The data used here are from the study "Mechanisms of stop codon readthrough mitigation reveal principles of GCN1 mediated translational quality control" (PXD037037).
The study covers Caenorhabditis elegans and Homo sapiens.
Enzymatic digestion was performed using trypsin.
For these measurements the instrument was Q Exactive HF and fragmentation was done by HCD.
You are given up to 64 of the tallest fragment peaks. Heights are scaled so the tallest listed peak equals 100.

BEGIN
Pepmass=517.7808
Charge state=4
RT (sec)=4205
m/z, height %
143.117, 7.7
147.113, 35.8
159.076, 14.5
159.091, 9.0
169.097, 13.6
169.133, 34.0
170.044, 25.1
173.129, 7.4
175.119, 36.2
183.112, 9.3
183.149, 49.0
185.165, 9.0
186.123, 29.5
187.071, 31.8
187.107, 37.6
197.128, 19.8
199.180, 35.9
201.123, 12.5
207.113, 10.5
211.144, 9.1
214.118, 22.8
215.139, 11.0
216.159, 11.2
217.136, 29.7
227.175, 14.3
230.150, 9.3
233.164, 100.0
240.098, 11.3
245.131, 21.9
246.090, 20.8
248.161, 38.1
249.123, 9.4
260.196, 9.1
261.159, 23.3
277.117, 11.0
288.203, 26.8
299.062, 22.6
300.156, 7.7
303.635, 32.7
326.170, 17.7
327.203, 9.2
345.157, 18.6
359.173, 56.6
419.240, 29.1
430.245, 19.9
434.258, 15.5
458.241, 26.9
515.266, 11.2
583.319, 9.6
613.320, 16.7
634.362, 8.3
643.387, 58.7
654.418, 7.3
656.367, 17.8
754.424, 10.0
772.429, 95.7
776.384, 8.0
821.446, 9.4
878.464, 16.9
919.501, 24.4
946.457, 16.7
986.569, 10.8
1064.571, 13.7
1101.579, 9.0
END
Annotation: y1+ +K (147.113), y2+ +T (248.161), y3+ +K[+58.0055] (434.258), y8+ (986.569), y9+ +D (1101.579), y11++ +PI (656.367), b2+ +IM (245.131), b3+ +N (359.173), b4+ +V (458.241), y2-H2O+ (230.150), a2+ (217.136), a4+ (430.245)
Sequence: IMNVIGEPIDERGPIK[+58.0055]TK [more likely than not]
Observed mass: 2067.094 Da